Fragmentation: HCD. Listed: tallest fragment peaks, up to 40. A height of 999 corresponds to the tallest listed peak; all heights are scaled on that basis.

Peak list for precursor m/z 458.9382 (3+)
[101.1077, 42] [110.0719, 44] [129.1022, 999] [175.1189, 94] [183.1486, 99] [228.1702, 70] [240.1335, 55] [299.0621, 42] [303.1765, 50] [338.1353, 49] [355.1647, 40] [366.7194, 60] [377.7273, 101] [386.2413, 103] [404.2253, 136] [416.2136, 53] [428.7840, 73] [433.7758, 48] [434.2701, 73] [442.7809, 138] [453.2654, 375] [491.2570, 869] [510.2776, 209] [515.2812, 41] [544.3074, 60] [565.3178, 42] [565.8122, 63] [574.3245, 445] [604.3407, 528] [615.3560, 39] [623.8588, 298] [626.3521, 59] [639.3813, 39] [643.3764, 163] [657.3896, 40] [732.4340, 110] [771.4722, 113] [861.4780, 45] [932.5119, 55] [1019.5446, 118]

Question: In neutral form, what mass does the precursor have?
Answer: 1373.793 Da, found by subtracting 1.00728 from the m/z and multiplying the difference by 3.

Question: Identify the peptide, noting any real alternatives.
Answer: KVKSAEKISTQR, 0.99

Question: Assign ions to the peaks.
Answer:
ion	m/z
a1	101.1077
y1	175.1189
b2	228.1702
y2	303.1765
y6²⁺	366.7194
b7-NH3²⁺	377.7273
b7²⁺	386.2413
y3	404.2253
int. KSAE	416.2136
b8-H2O²⁺	433.7758
b8-NH3²⁺	434.2701
b8²⁺	442.7809
parent-NH3³⁺	453.2654
y4	491.2570
y9²⁺	510.2776
y10-H2O²⁺	565.3178
y10-NH3²⁺	565.8122
y10²⁺	574.3245
y5	604.3407
y11²⁺	623.8588
b6-NH3	626.3521
b6	643.3764
y6	732.4340
b7	771.4722
y7	861.4780
y8	932.5119
y9	1019.5446

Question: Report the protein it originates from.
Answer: Centromere protein U (CENPU, Q71F23), residues 150 to 161.

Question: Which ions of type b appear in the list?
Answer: b2, b6, b7 and b8.

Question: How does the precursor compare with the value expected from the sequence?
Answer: By calculation the m/z is 458.9403, which means an error of -4.6 ppm.